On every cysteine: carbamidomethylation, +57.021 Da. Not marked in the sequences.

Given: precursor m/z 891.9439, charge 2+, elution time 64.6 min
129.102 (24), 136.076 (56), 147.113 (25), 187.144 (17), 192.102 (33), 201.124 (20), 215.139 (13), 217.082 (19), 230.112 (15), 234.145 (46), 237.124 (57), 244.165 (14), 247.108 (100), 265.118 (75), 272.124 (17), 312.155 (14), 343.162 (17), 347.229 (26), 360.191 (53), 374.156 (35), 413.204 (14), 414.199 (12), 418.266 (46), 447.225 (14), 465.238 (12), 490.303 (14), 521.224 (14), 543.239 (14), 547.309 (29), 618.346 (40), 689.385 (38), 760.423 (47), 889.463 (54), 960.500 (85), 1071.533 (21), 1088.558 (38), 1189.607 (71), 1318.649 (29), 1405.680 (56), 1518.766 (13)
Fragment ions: 147.113 [y1+ +K]; 234.145 [y2+ +S]; 347.229 [y3+ +L]; 418.266 [y4+ +A]; 547.309 [y5+ +E]; 618.346 [y6+ +A]; 689.385 [y7+ +A]; 760.423 [y8+ +A]; 889.463 [y9+ +E]; 960.500 [y10+ +A]; 1088.558 [y11+ +Q]; 1189.607 [y12+ +T]; 1318.649 [y13+ +E]; 1405.680 [y14+ +S]; 1518.766 [y15+ +L]; 265.118 [b2+ +YT]; 465.238 [b4+ +LS]; 129.102 [y1-H2O+]; 1071.533 [y11-NH3+]; 247.108 [b2-H2O+]; 360.191 [b3-H2O+]; 447.225 [b4-H2O+]; 237.124 [a2+]; 187.144 [int(TL-CO)]; 201.124 [int(LS)]; 215.139 [int(TL)]; 217.082 [int(SE)]; 230.112 [int(TQ)]; 272.124 [int(AEA)]; 343.162 [int(AEAA)]; 136.076 [Y immonium]
Ranking: {"YTLSETQAEAAAEALSK": "very high"}
Monoisotopic mass: 1781.8683 Da; Share of listed intensity explained: 88%; Cleavages seen: 15 of 16; Protein's organism: Homo sapiens

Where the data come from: Species sampled: Homo sapiens. The sample: material: liver tissue; method: LC-MS/MS, Q Exactive HF. Tandem mass spectra were obtained by HCD.